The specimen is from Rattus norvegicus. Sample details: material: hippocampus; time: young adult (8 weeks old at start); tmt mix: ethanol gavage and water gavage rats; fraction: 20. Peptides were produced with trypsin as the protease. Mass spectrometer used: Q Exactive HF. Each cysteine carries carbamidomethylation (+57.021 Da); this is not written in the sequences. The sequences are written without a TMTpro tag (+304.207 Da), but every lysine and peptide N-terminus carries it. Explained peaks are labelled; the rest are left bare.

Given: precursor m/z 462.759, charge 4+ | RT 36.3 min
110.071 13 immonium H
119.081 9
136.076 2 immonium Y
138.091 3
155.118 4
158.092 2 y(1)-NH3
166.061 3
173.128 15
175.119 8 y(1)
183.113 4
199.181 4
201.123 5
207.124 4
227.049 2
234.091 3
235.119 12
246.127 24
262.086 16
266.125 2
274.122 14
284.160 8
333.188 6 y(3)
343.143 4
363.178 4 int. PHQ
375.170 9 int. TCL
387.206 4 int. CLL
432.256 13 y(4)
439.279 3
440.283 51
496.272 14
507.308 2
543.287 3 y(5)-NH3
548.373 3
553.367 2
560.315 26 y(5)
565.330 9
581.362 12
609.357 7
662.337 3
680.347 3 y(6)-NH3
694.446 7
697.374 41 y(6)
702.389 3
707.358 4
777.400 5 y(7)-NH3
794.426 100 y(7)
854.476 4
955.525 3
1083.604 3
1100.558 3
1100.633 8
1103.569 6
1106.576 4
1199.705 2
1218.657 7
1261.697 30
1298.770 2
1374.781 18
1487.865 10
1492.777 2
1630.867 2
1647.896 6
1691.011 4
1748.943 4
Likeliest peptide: VTCLLYPHQVSAR (99%)
Mods: only the fixed ones
Molecular formula: C76[13C]7H135N21[15N]2O22S
Calculated mass: 1847.0048 Da
Matched intensity: 39%
Bonds covered: 6 of 12
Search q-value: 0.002
Protein's organism: Rattus norvegicus
Order not shown by the fragments: V1-Y6, S11-A12